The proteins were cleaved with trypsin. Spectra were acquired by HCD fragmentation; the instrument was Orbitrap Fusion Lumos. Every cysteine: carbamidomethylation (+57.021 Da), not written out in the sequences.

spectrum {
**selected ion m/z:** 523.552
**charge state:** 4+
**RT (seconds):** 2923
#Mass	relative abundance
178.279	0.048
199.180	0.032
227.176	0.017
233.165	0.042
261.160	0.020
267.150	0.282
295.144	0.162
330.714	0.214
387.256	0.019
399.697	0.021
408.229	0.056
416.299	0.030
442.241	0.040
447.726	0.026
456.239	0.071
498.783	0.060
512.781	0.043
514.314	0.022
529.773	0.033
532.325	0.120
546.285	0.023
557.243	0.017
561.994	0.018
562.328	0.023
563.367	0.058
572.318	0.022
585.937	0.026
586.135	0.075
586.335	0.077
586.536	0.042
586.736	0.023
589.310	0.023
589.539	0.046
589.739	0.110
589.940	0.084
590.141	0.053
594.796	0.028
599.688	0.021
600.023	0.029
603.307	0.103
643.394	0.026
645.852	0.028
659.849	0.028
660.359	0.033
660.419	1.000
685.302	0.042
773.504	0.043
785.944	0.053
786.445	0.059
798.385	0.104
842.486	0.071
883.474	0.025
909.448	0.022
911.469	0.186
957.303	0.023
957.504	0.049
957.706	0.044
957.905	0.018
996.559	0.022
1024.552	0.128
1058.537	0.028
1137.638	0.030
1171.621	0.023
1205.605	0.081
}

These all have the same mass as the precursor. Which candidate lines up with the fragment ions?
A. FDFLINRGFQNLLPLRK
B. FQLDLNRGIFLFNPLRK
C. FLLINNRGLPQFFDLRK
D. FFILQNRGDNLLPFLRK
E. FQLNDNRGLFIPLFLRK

D - FFILQNRGDNLLPFLRK.

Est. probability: 0.99
Peak identities:
416.299  y3
563.367  y4
660.419  y5
330.714  y5++
773.504  y6
387.256  y6++
785.944  y13++
842.486  y14++
561.994  y14+++
599.688  y15+++
295.144  b2
408.229  b3
546.285  b9++
1205.605  b10
603.307  b10++
659.849  b11++
643.394  y5-NH3
594.796  b10-NH3++
267.150  a2
199.180  int. IL-CO
227.176  int. IL
233.165  int. FI-CO
261.160  int. FI
514.314  int. PFLR
562.328  y14+++ 13C
600.023  y15+++ 13C
786.445  y13++ 13C